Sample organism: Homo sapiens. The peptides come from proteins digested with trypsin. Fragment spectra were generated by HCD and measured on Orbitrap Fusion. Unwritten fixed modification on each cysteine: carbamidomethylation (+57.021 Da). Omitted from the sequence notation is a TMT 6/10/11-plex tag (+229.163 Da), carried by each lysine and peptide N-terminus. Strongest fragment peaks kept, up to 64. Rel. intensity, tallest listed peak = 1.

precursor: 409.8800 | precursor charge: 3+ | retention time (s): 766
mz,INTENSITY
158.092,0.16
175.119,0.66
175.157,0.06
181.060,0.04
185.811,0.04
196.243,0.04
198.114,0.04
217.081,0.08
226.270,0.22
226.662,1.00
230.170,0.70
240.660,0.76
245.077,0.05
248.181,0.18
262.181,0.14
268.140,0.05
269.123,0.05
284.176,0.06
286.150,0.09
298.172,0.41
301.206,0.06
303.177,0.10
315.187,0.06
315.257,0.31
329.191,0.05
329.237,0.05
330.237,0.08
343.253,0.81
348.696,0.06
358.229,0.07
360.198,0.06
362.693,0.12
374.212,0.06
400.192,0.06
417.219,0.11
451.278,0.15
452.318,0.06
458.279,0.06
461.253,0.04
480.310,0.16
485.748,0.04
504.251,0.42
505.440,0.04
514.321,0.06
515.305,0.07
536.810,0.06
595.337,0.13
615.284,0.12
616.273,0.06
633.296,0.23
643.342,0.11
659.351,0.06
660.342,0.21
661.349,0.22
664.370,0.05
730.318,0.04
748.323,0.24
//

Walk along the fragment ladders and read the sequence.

The uncharged mass of the precursor at m/z 409.8800 (3+) is 1226.618 Da.

The y series is read from the C-terminus and starts from water plus a proton (19.018):
y1 175.119: +156.101 = R
y2 303.177: +128.058 = Q
y3 417.219: +114.042 = N
y4 504.251: +87.032 = S
y5 633.296: +129.045 = E
y6 748.323: +115.027 = D
MH+ minus the last y ion: 479.30 = a gap (could be H + L/I, after taking off the terminal +229.16, in either order)

Here is the b series, read from the N-terminus and starting from a proton (1.007):
b1 343.253: +342.246 = L/I with the terminal +229.16
b2 480.310: +137.057 = H
b3 595.337: +115.027 = D

The peptide matched here is LHDESNQR; its mass is calculated as 1226.621 Da. Telling L from I takes more than these masses.

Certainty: very high
Annotation:
175.119 y1
303.177 y2
417.219 y3
504.251 y4
633.296 y5
748.323 y6
343.253 b1
480.310 b2
240.660 b2(2+)
595.337 b3
298.172 b3(2+)
362.693 b4(2+)
158.092 y1-17
286.150 y2-17
400.192 y3-17
615.284 y5-18
315.257 a1
452.318 a2
217.081 internal ES
245.077 internal DE
230.170 tag ion